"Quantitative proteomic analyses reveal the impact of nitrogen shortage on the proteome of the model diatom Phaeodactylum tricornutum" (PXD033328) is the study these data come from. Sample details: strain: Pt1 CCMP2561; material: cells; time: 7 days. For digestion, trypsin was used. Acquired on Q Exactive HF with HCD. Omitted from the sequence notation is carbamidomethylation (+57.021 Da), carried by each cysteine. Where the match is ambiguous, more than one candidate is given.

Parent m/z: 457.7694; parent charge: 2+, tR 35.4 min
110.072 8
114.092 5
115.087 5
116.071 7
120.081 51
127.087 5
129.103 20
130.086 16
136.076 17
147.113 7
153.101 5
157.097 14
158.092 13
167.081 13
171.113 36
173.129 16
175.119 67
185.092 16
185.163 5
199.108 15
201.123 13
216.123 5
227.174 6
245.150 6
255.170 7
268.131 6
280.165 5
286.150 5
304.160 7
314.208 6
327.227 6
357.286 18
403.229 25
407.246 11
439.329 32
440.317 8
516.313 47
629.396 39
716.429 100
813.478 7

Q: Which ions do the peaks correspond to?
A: {"175.12": "y1 +R", "304.16": "y2 +E", "403.23": "y3 +V", "516.31": "y4 +L", "629.40": "y5 +L", "716.43": "y6 +S", "813.48": "y7 +P", "407.25": "y7^2", "199.11": "b2 +TP", "158.09": "y1-17", "286.15": "y2-18", "268.13": "b3-18", "171.11": "a2", "157.10": "int PS-28", "167.08": "int PS-18", "173.13": "int SL-28", "185.09": "int PS", "201.12": "int SL", "227.17": "int LL", "314.21": "int SLL"}

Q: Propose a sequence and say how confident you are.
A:
* TPSLLVER (high, 99%)

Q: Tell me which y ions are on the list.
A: y1, y2, y3, y4, y5, y6 and y7.